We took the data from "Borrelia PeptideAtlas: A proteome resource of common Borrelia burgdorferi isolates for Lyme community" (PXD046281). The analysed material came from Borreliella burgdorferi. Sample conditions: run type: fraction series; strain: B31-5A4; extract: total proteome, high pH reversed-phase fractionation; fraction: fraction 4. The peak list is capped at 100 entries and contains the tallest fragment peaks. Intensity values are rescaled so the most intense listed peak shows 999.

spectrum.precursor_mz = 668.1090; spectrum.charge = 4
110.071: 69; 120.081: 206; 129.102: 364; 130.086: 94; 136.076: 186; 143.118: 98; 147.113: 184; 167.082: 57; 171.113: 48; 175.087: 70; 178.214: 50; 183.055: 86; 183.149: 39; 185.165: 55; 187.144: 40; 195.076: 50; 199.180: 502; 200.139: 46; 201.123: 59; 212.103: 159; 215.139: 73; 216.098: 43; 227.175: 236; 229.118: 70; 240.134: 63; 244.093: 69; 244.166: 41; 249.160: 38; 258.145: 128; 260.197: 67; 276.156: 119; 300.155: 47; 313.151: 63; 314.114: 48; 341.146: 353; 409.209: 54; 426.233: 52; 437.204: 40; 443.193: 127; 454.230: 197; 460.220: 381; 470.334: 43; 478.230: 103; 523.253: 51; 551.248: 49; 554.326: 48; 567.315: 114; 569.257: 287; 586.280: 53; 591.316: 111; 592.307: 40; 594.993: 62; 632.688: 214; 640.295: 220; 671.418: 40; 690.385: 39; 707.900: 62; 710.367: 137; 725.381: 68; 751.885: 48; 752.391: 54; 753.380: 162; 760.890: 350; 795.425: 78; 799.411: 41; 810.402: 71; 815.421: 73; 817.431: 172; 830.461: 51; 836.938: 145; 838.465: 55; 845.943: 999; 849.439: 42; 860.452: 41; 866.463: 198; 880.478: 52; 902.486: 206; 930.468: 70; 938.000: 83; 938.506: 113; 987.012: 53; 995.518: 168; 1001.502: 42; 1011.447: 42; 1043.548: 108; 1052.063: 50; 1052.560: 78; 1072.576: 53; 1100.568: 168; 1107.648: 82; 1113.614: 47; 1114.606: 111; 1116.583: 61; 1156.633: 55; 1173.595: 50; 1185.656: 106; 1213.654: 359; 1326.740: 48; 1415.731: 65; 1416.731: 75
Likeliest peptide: ILPNEIDAIGITNQRETTVIW(+15.99)EK [high, 99%]
Modified residues: oxidation on W21; Elemental formula: C118H193N31O39; Error: -0.1 ppm; Neutral mass: 2668.407 Da
Matched peaks: y1-H2O at 129.10; y1-NH3 at 130.09; int IG-CO at 143.12; y1 at 147.11; int IG at 171.11; int IT-CO at 187.14; a2 at 199.18; int TV at 201.12; int PN at 212.10; int IT at 215.14; int TN at 216.10; b2 at 227.18; int ID at 229.12; int NE at 244.09; y2-H2O at 258.15; y2 at 276.16; int IDA at 300.16; int PNE at 341.15; int LPNE at 454.23; y3-H2O at 460.22; y3 at 478.23; b5 at 567.32; int PNEID at 569.26; y4 at 591.32; int PNEIDA at 640.30; y5 at 690.39; y11++ at 710.37; y12-H2O++ at 751.89; y12-H2O++ M+1 at 752.39; y12++ at 760.89; b7 at 795.43; y13++ at 817.43; y14-H2O++ at 836.94; a8 at 838.47; y14++ at 845.94; b8-NH3 at 849.44; b8 at 866.46; b16-H2O++ at 880.48; y15++ at 902.49; y16++ at 938.00; y16++ M+1 at 938.51; y17-NH3++ at 987.01; y17++ at 995.52; y18-NH3++ at 1043.55; y18++ at 1052.06; y18++ M+1 at 1052.56; y19++ at 1116.58; y20++ at 1173.60